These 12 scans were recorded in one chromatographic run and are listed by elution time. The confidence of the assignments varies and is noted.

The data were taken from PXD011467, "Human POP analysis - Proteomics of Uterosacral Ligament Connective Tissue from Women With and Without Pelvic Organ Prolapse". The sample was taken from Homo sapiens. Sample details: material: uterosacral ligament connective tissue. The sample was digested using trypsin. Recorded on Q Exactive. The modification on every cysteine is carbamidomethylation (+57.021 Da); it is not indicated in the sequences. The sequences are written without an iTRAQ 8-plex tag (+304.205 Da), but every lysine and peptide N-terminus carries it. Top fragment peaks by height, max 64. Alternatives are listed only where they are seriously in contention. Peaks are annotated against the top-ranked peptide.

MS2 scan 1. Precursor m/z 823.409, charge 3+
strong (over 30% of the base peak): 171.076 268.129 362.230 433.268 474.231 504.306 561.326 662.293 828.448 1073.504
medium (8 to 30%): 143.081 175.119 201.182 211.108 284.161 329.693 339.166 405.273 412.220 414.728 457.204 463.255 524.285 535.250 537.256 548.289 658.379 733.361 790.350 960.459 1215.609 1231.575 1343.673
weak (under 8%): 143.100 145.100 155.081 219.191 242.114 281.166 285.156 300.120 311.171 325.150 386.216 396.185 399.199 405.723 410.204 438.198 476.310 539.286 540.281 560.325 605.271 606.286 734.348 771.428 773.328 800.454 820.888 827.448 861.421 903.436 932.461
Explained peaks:
| m/z | ion |
|---|---|
| 175.119 | y1 +R |
| 474.231 | y4 +P(ox)GE |
| 605.271 | y5 +M |
| 662.293 | y6 +G |
| 790.350 | y7 +Q |
| 903.436 | y8 +L |
| 960.459 | y9 +G |
| 1073.504 | y10 +P(ox) |
| 537.256 | y10++ |
| 1231.575 | y12 +GT |
| 820.888 | y17++ |
| 362.230 | b1 +G |
| 433.268 | b2 +A |
| 504.306 | b3 +A |
| 561.326 | b4 +G |
| 658.379 | b5 +P |
| 771.428 | b6 +P(ox) |
| 828.448 | b7 +G |
| 457.204 | y4-NH3 |
| 773.328 | y7-NH3 |
| 405.273 | a2 |
| 476.310 | a3 |
| 800.454 | a7 |
| 143.081 | internal AA |
| 155.081 | internal GP |
| 171.076 | internal P(ox)G |
| 211.108 | internal PP(ox) |
| 242.114 | internal P(ox)GA |
| 268.129 | internal GPP(ox) |
| 284.161 | internal P(ox)GL |
| 300.120 | internal P(ox)GE |
| 325.150 | internal GPP(ox)G |
| 339.166 | internal AGPP(ox) |
| 410.204 | internal PP(ox)GAA |
| 412.220 | internal P(ox)GLQ |
| 438.198 | internal P(ox)GPP(ox)G |
| 535.250 | internal PP(ox)GPP(ox)G |
Call: GAAGPP(ox)GPP(ox)GAAGTP(ox)GLQGMP(ox)GER
How sure: 75%
Also possible: anything else (prob. 25%)

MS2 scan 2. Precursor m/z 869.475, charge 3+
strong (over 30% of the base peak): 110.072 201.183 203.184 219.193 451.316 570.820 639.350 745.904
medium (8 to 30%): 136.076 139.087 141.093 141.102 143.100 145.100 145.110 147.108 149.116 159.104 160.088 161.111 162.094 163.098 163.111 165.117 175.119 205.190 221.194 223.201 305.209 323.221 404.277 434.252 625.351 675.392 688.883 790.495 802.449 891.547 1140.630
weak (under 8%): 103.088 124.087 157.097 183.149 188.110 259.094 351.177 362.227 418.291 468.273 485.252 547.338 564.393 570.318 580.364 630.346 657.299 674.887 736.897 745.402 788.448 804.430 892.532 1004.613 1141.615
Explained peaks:
| m/z | ion |
|---|---|
| 451.316 | y1 +K |
| 564.393 | y2 +I |
| 434.252 | b1 +E |
| 547.338 | b2 +L |
| 675.392 | b3 +Q |
| 804.430 | b4 +E |
| 305.209 | intact tag |
Call: ELQEMDKDDESLIK at M+1
How sure: 70%
Also possible: anything else (prob. 30%)

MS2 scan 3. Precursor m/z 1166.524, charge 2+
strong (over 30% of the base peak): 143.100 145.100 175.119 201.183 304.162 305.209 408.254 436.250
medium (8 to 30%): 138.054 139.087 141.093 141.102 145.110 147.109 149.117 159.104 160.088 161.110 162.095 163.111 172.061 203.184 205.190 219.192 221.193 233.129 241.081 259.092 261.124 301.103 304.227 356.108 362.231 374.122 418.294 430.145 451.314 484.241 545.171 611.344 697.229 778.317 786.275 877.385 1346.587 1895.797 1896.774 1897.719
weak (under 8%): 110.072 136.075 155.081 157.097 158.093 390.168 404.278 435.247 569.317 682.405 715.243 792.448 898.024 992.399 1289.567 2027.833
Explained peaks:
| m/z | ion |
|---|---|
| 175.119 | y1 +R |
| 304.162 | y2 +E |
| 778.317 | y6 |
| 877.385 | y7 +V |
| 992.399 | y8 +D |
| 1289.567 | y11 +PSL |
| 1346.587 | y12 +G |
| 1895.797 | y16 |
| 436.250 | b1 +M |
| 158.093 | y1-NH3 |
| 408.254 | a1 |
| 390.168 | internal PYE |
| 136.075 | imm Y |
Call: MPYECGPSLDVCAQDER at M+1
How sure: 99%
Modifications: only the fixed ones
Order not shown by the fragments: P2-C5, P7-L9, C12-D15

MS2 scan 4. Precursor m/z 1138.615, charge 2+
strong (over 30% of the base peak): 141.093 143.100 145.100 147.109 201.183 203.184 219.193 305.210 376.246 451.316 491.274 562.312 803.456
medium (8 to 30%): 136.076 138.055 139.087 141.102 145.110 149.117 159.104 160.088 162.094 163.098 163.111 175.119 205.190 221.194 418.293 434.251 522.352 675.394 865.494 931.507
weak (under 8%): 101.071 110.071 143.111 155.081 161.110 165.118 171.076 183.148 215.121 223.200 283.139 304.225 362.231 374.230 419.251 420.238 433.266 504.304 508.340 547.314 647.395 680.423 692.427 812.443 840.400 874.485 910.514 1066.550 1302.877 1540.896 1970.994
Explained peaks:
| m/z | ion |
|---|---|
| 451.316 | y1 +K |
| 522.352 | y2 +A |
| 680.423 | y4 +SA |
| 910.514 | y6 +ET |
| 376.246 | b1 +A |
| 491.274 | b2 +D |
| 562.312 | b3 +A |
| 675.394 | b4 +L |
| 803.456 | b5 +Q |
| 874.485 | b6 +A |
| 931.507 | b7 +G |
| 647.395 | a4 |
| 101.071 | imm Q |
| 305.210 | intact tag |
Call: ADALQAGASQFETSAAK at M+2
How sure: 99%
Modifications: only the fixed ones
Order not shown by the fragments: A8-F11, E12-T13, S14-A15

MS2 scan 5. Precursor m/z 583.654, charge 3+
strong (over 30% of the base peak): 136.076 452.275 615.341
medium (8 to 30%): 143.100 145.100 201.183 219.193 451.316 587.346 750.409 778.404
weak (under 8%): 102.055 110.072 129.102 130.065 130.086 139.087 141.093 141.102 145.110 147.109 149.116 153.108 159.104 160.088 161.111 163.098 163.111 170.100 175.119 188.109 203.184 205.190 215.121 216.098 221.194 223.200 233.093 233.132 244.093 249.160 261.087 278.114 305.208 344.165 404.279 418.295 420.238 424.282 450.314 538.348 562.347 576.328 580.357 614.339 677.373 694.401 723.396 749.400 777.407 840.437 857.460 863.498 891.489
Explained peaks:
| m/z | ion |
|---|---|
| 451.316 | y1 +K |
| 580.357 | y2 +E |
| 694.401 | y3 +N |
| 857.460 | y4 +Y |
| 452.275 | b1 +F |
| 615.341 | b2 +Y |
| 778.404 | b3 +Y |
| 891.489 | b4 +I |
| 562.347 | y2-H2O |
| 677.373 | y3-NH3 |
| 840.437 | y4-NH3 |
| 424.282 | a1 |
| 587.346 | a2 |
| 750.409 | a3 |
| 863.498 | a4 |
| 216.098 | internal NE-CO |
| 244.093 | internal NE |
| 278.114 | internal YN |
| 102.055 | imm E |
| 136.076 | imm Y |
| 305.208 | intact tag |
Call: FYYIYNEK at M+1
How sure: 99%
Modifications: only the fixed ones
Order not shown by the fragments: none

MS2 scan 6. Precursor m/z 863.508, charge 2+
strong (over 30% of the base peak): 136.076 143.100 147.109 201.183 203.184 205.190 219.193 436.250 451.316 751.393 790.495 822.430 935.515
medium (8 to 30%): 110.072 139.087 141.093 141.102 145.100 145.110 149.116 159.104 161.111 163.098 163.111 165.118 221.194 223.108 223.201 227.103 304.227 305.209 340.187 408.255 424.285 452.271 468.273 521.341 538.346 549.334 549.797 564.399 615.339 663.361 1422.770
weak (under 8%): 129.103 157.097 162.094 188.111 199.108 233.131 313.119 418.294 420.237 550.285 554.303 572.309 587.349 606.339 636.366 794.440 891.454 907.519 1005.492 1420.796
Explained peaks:
| m/z | ion |
|---|---|
| 451.316 | y1 +K |
| 564.399 | y2 +L |
| 790.495 | y4 +PE |
| 436.250 | b1 +M |
| 549.334 | b2 +I |
| 636.366 | b3 +S |
| 751.393 | b4 +D |
| 822.430 | b5 +A |
| 935.515 | b6 +I |
| 408.255 | a1 |
| 521.341 | a2 |
| 794.440 | a5 |
| 907.519 | a6 |
| 340.187 | internal IPE |
| 305.209 | intact tag |
Call: MISDAIPELK at M+1
How sure: 99%
Modifications: only the fixed ones
Order not shown by the fragments: P7-E8

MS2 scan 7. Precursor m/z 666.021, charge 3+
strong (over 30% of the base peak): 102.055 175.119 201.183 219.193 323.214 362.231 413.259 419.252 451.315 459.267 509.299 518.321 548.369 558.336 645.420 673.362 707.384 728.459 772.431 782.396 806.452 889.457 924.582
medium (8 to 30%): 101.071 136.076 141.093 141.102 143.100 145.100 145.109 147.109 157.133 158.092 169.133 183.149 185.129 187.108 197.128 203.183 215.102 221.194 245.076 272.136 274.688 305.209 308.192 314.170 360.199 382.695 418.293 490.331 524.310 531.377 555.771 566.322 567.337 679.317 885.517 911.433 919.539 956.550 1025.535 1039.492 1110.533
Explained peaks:
| m/z | ion |
|---|---|
| 175.119 | y1 +R |
| 360.199 | y3 +AN |
| 459.267 | y4 +V |
| 558.336 | y5 +V |
| 673.362 | y6 +D |
| 772.431 | y7 +V |
| 885.517 | y8 +I |
| 956.550 | y9 +A |
| 362.231 | b1 +G |
| 509.299 | b2 +F |
| 566.322 | b3 +G |
| 782.396 | b5 +TD |
| 911.433 | b6 +E |
| 1039.492 | b7 +Q |
| 1110.533 | b8 +A |
| 158.092 | y1-NH3 |
| 272.136 | y2-NH3 |
| 314.170 | internal VDV |
| 101.071 | imm Q |
| 102.055 | imm E |
Call: GFGTDEQAIVDVVANR at M+1
How sure: 99%
Modifications: only the fixed ones
Order not shown by the fragments: T4-D5, A14-N15

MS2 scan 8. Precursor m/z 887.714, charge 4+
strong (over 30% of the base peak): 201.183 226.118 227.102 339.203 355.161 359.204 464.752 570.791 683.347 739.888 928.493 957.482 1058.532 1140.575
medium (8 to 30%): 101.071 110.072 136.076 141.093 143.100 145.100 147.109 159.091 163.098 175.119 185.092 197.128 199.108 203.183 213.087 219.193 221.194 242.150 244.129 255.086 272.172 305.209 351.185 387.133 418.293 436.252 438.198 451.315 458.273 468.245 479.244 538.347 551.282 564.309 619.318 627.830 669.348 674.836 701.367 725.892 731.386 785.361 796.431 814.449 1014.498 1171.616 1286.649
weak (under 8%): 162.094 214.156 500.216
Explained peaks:
| m/z | ion |
|---|---|
| 175.119 | y1 +R |
| 272.172 | y2 +P |
| 359.204 | y3 +S |
| 458.273 | y4 +V |
| 731.386 | y6 +CL |
| 957.482 | y8 +PE |
| 479.244 | y8++ |
| 1058.532 | y9 +T |
| 1171.616 | y10 +I |
| 1286.649 | y11 +D |
| 436.252 | b1 +M |
| 564.309 | b2 +Q |
| 701.367 | b3 +H |
| 351.185 | b3++ |
| 814.449 | b4 +L |
| 928.493 | b5 +N |
| 464.752 | b5++ |
| 1140.575 | b7 +PD |
| 570.791 | b7++ |
| 619.318 | b8++ +P |
| 683.347 | b9++ +Q |
| 739.888 | b10++ +L |
| 796.431 | b11++ +I |
| 674.836 | b9-NH3++ |
| 185.092 | internal SP |
| 199.108 | internal TP |
| 213.087 | internal PD |
| 214.156 | internal QL-CO |
| 226.118 | internal PQ |
| 227.102 | internal PE |
| 242.150 | internal QL |
| 339.203 | internal PQL |
| 355.161 | internal PEQ |
| 387.133 | internal PEC |
| 438.198 | internal PDPQ |
| 468.245 | internal IPEQ |
| 500.216 | internal PECL |
| 551.282 | internal PDPQL |
| 101.071 | imm Q |
| 110.072 | imm H |
Call: MQHLNPDPQLIPEQITTDITPECLVSPR at M+1
How sure: 98%
Modifications: only the fixed ones
Order not shown by the fragments: P6-D7, P12-T17, P21-E22, C23-L24

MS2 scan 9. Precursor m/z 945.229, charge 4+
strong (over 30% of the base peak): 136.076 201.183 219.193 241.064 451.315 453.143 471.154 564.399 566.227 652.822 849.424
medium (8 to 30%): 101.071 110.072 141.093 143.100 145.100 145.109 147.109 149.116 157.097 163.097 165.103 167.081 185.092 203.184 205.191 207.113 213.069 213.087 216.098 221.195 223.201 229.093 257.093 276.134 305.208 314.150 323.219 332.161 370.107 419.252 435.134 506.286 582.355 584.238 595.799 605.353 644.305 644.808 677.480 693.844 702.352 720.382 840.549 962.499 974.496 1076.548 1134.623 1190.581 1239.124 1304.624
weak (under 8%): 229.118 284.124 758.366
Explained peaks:
| m/z | ion |
|---|---|
| 451.315 | y1 +K |
| 564.399 | y2 +L |
| 677.480 | y3 +L |
| 840.549 | y4 +Y |
| 419.252 | b1 +N |
| 506.286 | b2 +S |
| 605.353 | b3 +V |
| 720.382 | b4 +D |
| 849.424 | b5 +E |
| 962.499 | b6 +L |
| 1076.548 | b7 +N |
| 1190.581 | b8 +N |
| 1304.624 | b9 +N |
| 101.071 | imm Q |
| 136.076 | imm Y |
Call: NSVDELNNNVEAVSQTSSSSFQYMYLLK at M+2
How sure: 85%
Also possible: anything else (prob. 15%)
Modifications: only the fixed ones
Order not shown by the fragments: V10-M24

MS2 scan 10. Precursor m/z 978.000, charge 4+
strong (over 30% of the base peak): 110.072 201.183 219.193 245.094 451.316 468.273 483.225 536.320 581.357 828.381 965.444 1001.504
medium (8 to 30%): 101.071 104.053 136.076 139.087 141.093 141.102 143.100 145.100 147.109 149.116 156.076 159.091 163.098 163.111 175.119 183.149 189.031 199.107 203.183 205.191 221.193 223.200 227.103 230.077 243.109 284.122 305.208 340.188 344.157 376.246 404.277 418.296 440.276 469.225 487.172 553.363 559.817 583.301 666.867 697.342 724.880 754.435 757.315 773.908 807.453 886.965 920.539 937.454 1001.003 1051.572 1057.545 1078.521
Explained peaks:
| m/z | ion |
|---|---|
| 175.119 | y1 +R |
| 536.320 | y4 +TFI |
| 559.817 | y9++ |
| 666.867 | y11++ +VD |
| 773.908 | y13++ +VD |
| 886.965 | y15++ +PE |
| 1001.003 | y17++ +NN |
| 1057.545 | y18++ +I |
| 468.273 | b1 +Y |
| 581.357 | b2 +L |
| 807.453 | b4 +PE |
| 920.539 | b5 +I |
| 1051.572 | b6 +M |
| 440.276 | a1 |
| 553.363 | a2 |
| 340.188 | internal LPE |
| 344.157 | internal TNQ |
| 101.071 | imm Q |
| 104.053 | imm M |
| 136.076 | imm Y |
| 1001.504 | y17++ iso1 |
Call: YLPEIMNDGLTNQINNPEVDVDITRPDTFIR at M+2
How sure: 75%
Also possible: YLPEIMNDGLTN(deam)QINNPEVDVDITRPDTFIR at M+1 (prob. 5%); YLPEIMN(deam)DGLTNQINNPEVDVDITRPDTFIR at M+1 (prob. 5%); anything else (prob. 15%)
The extra dalton could be deamidation or an isotope peak.

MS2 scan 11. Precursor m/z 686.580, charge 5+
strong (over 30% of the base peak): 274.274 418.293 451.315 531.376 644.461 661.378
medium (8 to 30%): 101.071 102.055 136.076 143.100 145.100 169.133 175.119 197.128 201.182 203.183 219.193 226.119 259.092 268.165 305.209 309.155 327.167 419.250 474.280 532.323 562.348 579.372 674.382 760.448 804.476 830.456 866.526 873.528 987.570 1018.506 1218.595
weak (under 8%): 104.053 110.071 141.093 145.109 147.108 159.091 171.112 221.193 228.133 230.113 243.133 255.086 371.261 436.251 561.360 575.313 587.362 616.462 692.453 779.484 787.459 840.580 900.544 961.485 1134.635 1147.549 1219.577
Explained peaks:
| m/z | ion |
|---|---|
| 451.315 | y1 +K |
| 579.372 | y2 +Q |
| 692.453 | y3 +L |
| 779.484 | y4 +S |
| 866.526 | y5 +S |
| 419.250 | b1 +N |
| 661.378 | b3 +LE |
| 760.448 | b4 +V |
| 873.528 | b5 +L |
| 987.570 | b6 +N |
| 1134.635 | b7 +F |
| 561.360 | y2-H2O |
| 562.348 | y2-NH3 |
| 830.456 | y12-NH3++ |
| 309.155 | internal PTQ-H2O |
| 327.167 | internal PTQ |
| 101.071 | imm Q |
| 102.055 | imm E |
| 305.209 | intact tag |
Call: NLEVLNFFNNQIEELPTQISSLQK at M+2
How sure: 75%
Also possible: NLEVLNFFN(deam)NQIEELPTQISSLQK at M+1 (prob. 5%); anything else (prob. 20%)
The extra dalton could be deamidation or an isotope peak.

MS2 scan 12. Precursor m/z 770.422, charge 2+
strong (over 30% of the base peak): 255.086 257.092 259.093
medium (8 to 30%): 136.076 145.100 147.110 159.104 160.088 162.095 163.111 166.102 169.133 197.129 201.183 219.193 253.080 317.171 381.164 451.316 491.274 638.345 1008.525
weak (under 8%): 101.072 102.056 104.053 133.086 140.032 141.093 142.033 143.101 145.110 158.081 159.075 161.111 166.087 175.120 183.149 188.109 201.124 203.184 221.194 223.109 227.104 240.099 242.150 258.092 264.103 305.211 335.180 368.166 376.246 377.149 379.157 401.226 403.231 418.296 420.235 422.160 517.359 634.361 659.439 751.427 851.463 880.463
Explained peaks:
| m/z | ion |
|---|---|
| 166.087 | y1 +F |
| 223.109 | y2 +G |
| 376.246 | b1 +A |
| 491.274 | b2 +D |
| 638.345 | b3 +F |
| 751.427 | b4 +L |
| 880.463 | b5 +E |
| 1008.525 | b6 +Q |
| 101.072 | imm Q |
| 102.056 | imm E |
| 305.211 | intact tag |
Call: ADFLEQPVLGF
How sure: 85%
Also possible: anything else (prob. 15%)
Modifications: only the fixed ones
Termini: one end was not made by the enzyme
Order not shown by the fragments: P7-L9